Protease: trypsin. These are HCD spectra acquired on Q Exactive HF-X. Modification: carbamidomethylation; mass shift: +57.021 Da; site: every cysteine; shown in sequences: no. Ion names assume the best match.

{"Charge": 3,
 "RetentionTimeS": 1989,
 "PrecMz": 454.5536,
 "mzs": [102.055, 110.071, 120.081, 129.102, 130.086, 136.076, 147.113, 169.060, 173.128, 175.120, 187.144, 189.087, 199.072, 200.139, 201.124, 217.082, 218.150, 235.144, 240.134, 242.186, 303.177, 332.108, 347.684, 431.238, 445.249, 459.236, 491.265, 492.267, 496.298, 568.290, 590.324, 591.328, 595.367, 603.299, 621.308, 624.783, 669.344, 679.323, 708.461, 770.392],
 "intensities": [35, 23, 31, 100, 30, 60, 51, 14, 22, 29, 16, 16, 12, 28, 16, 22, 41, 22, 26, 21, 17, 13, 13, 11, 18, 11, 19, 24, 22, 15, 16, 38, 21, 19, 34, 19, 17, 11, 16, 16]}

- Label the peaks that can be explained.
  immonium E (102.055); immonium F (120.081); y1 (175.120); immonium H (110.071); a2 (173.128); y10++ (624.783); y2 (303.177); y5 (669.344); b2 (201.124); y6 (770.392); y4 (568.290); SED internal (332.108); y7++ (459.236); y3 (431.238)

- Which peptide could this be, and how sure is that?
  LSEDFTTHQQR
Match confidence: very strong
Other contenders: none

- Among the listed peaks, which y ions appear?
  y1, y2, y3, y4, y5, y6, y7 and y10.

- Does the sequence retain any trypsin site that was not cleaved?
  Missed sites: 0.

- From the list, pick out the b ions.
  b2.